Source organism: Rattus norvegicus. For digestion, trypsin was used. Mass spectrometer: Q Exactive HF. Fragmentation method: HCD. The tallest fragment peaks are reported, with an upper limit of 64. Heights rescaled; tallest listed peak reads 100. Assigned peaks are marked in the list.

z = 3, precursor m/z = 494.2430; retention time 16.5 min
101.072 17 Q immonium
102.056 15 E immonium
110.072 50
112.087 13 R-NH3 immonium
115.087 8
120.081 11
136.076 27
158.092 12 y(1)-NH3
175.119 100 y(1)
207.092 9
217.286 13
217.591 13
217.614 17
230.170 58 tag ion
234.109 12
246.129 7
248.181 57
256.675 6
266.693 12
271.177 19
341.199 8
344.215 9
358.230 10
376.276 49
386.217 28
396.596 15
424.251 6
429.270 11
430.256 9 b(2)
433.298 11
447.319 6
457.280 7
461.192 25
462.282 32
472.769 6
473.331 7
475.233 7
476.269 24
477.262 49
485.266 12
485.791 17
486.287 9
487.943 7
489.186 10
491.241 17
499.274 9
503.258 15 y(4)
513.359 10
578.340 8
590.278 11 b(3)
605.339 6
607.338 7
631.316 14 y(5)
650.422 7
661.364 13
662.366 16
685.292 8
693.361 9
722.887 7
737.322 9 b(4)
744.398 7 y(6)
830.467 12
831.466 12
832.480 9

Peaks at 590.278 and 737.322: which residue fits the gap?
The gap comes to 147.044. The residue that fits is methionine (M) with oxidation, residue mass 147.035.

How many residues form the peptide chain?
10 residues long.

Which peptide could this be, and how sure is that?
[TMT6plex]-AEC[Carbamidomethyl]M[Oxidation]LQQAER (near certain)